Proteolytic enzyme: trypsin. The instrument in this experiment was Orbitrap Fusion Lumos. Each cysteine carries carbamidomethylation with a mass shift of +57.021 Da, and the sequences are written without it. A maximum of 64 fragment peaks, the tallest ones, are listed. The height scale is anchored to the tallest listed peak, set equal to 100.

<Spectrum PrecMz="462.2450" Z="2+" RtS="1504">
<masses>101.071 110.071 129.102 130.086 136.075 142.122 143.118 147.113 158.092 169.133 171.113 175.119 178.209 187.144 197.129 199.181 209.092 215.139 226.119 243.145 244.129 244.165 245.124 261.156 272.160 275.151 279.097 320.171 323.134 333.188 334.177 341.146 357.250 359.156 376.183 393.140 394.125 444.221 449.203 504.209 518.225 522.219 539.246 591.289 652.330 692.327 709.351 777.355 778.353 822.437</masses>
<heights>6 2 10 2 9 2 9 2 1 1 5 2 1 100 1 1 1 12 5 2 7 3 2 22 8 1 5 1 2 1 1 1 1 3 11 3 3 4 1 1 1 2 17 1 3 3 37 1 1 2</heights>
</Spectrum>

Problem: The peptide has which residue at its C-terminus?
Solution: The residue is lysine (K).

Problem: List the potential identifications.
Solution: TLGIYDNK
Reliability: very high
Also possible: nothing close

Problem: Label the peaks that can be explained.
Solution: 187.144 (a2); 709.351 (y6); 261.156 (y2); 539.246 (y4); 215.139 (b2); 376.183 (y3); 129.102 (y1-H2O); 143.118 (int(LG-CO)); 136.075 (Y immonium); 272.160 (b3); 244.129 (y2-NH3); 279.097 (int(YD)); 171.113 (int(LG)); 359.156 (y3-NH3); 692.327 (y6-NH3); 652.330 (y5); 393.140 (int(YDN)); 244.165 (a3); 147.113 (y1); 822.437 (y7); 522.219 (y4-NH3); 243.145 (y2-H2O); 130.086 (y1-NH3); 334.177 (int(GIY)); 449.203 (int(GIYD)); 197.129 (b2-H2O)